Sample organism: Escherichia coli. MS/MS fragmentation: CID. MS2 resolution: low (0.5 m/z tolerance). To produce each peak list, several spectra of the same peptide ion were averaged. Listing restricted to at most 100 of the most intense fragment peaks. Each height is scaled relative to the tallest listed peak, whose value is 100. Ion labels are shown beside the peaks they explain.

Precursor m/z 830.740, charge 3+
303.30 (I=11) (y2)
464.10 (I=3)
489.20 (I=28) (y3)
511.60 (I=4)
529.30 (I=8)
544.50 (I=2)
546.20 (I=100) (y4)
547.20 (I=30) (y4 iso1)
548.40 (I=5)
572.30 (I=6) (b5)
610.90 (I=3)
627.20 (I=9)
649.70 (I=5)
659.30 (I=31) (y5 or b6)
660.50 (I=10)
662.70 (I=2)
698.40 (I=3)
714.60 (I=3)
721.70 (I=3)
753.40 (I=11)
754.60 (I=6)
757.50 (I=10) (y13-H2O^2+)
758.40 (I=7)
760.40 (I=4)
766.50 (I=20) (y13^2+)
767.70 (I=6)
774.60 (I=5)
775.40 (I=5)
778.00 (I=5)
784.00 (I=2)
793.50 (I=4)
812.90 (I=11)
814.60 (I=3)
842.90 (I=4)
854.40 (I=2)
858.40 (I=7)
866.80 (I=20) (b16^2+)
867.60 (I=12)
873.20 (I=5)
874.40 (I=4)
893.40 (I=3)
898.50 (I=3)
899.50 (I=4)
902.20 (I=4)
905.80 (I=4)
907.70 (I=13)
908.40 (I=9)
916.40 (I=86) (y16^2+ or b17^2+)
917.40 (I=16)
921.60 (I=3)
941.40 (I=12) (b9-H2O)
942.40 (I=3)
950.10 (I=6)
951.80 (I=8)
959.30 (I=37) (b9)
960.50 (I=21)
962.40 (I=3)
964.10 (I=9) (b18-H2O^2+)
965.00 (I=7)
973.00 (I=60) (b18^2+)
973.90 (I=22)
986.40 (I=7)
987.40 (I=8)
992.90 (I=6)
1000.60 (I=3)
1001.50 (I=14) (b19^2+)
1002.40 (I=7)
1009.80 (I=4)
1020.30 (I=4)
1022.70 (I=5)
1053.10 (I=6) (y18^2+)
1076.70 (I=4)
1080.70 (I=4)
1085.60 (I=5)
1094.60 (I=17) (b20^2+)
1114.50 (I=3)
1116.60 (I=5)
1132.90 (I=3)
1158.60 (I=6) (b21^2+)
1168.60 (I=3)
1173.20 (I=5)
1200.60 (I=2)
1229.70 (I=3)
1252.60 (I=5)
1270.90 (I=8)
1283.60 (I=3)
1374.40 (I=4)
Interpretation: SGLQWSDGQPLTAEDFVLGWQR
Confidence: near certain
Lower-ranked matches: none in contention
Formula: C112H164N30O35 | Intensity explained: 56% | Bonds covered: 8 of 21 | From protein: Probable deoxycholate-binding periplasmic protein YgiS (ygiS, Q46863) | Position in protein: 99-120 | Taxon: Escherichia coli | Stretches of unproven order: S1-Q4, S6-Q9, P10-F16, V17-L18